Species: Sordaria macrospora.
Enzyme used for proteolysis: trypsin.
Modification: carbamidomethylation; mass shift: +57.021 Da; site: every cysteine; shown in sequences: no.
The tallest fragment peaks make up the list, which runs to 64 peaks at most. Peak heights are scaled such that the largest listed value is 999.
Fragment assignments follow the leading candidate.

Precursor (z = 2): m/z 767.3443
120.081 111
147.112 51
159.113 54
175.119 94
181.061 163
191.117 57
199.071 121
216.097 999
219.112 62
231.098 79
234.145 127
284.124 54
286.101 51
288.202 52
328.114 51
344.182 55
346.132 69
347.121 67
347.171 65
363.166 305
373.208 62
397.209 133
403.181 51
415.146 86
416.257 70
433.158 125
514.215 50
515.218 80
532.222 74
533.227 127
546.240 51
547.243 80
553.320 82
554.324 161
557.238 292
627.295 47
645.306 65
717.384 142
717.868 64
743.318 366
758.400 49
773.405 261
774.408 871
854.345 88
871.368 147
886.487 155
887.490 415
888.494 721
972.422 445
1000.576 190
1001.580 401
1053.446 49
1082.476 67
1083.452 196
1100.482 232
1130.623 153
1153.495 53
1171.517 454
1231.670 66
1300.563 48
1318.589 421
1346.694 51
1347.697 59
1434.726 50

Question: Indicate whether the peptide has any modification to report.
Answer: No, nothing to report.

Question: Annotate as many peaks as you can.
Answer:
147.11  y1 +K
234.15  y2 +S
397.21  y3 +Y
557.24  y4 +C
743.32  y5 +W
871.37  y6 +Q
972.42  y7 +T
1100.48  y8 +Q
1171.52  y9 +A
1318.59  y10 +F
216.10  b2 +SQ
363.17  b3 +F
854.35  y6-NH3
1082.48  y8-H2O
1083.45  y8-NH3
199.07  b2-NH3
191.12  int FA-CO
219.11  int FA
347.17  int QFA
120.08  imm F

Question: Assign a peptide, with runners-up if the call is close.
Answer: SQFAQTQWCYSK
Confidence in the match: 99%
Close rivals: none in contention

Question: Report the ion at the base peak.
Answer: The identity of the m/z 216.097 peak is b2: the first 2 residues (SQ), charge 1+.